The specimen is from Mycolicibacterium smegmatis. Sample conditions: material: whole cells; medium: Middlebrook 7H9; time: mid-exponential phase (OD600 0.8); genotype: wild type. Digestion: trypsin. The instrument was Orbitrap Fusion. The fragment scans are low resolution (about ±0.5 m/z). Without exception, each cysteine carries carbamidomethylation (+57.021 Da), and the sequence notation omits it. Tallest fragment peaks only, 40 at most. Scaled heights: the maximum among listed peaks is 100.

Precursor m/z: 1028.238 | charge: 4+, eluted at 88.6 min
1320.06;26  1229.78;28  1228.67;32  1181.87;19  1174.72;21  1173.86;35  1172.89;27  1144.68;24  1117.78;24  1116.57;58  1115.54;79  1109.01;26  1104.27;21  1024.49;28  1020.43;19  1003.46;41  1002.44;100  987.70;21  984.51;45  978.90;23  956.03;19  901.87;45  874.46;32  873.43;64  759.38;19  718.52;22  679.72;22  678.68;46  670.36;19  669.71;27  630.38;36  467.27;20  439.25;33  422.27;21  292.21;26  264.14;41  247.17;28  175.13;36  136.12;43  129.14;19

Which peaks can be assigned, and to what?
{"y1": 175.13, "y3": 467.27, "y4": 630.38, "y5": 759.38, "y6": 873.43, "y7": 1002.44, "y8": 1115.54, "y9": 1228.67, "y17++": 1104.27, "y18++": 1172.89, "y20++": 1320.06, "b2": 292.21, "b3": 439.25, "b3-NH3": 422.27, "a2": 264.14, "b18-H2O++ or b18-NH3++": 1109.01, "imm(Y)": 136.12, "y6 isotope": 874.46, "y7 isotope": 1003.46, "y8 isotope": 1116.57, "y9 isotope": 1229.78}

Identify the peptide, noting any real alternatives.
QYFLQHVNQNTVFFHSQDEKLDYLIENEYYER, 99%

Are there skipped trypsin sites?
Total missed: 1 (after K20).

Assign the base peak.
m/z 1002.44 is due to y7, that is, the last 7 residues (ENEYYER), charge 1+.

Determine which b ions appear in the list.
b2 and b3.